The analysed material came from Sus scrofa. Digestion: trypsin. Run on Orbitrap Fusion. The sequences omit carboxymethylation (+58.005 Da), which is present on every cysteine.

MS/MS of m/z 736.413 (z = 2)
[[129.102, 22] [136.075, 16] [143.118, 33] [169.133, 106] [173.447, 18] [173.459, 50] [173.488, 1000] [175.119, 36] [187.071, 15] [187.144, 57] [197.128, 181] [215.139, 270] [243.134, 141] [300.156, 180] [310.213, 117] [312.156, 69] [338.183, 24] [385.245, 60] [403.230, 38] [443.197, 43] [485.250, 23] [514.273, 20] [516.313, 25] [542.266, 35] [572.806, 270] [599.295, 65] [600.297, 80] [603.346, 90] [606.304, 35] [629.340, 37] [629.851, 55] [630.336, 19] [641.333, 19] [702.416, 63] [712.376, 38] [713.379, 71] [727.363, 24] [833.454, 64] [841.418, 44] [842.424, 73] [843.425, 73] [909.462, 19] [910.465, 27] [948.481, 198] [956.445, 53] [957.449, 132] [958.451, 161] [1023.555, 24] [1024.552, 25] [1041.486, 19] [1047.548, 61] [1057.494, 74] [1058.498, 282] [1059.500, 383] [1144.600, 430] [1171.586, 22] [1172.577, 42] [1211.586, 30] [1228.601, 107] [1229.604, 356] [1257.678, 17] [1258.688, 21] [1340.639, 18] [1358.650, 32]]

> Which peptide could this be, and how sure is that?
ITIPVDMVSINAAK, probability 99%

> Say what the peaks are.
403.230 → y4
516.313 → y5 +I
603.346 → y6 +S
702.416 → y7 +V
833.454 → y8 +M
948.481 → y9 +D
1047.548 → y10 +V
1144.600 → y11 +P
572.806 → y11++
1257.678 → y12 +I
629.340 → y12++
215.139 → b2 +IT
129.102 → y1-H2O
197.128 → b2-H2O
310.213 → b3-H2O
187.144 → a2
312.156 → internal-PVD
443.197 → internal-PVDM
542.266 → internal-PVDMV
1258.688 → y12 iso1
Apparently also in the isolation window: LEGLTDEINFYR (2+, m/z 735.37): y1 175.119, b2 243.134, b3 300.156, y2 338.183, y3 485.250, y4 599.295, y5 712.376, y6 841.418, y7 956.445, y8 1057.494